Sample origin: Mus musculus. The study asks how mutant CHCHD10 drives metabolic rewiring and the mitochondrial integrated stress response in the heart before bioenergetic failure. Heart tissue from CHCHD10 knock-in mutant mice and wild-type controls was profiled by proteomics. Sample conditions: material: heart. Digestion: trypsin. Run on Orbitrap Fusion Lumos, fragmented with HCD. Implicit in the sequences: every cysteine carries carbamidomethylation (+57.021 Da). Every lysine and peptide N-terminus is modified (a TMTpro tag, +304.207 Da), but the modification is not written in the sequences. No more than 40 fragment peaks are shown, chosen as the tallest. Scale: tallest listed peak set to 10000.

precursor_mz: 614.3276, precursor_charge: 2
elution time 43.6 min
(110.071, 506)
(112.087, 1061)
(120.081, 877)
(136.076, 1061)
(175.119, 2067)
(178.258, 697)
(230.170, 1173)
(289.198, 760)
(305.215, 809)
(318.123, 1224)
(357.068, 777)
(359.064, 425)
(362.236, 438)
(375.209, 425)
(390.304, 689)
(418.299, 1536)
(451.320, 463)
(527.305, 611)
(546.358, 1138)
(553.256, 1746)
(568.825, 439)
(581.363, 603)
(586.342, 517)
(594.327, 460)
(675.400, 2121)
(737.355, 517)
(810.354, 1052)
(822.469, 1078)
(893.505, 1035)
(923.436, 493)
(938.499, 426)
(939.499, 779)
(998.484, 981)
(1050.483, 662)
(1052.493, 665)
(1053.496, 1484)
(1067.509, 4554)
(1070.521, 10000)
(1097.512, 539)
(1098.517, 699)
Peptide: LQEFACR [99%]
Chemical formula: C47[13C]7H87N13[15N]2O15S
Theoretical neutral mass: 1226.6402 Da
Intensity explained: 35%
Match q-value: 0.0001
Organism: Mus musculus
Precursor neutral mass: 1226.641 Da
Residues whose order the peaks leave open: none
Peaks accounted for:
m/z 675.40: b3
m/z 175.12: y1
m/z 553.26: y4
m/z 418.30: b1
m/z 318.12: y2-NH3
m/z 546.36: b2
m/z 822.47: b4
m/z 112.09: immonium R-NH3
m/z 810.35: y6
m/z 893.51: b5
m/z 120.08: immonium F
m/z 305.22: whole tag
m/z 390.30: a1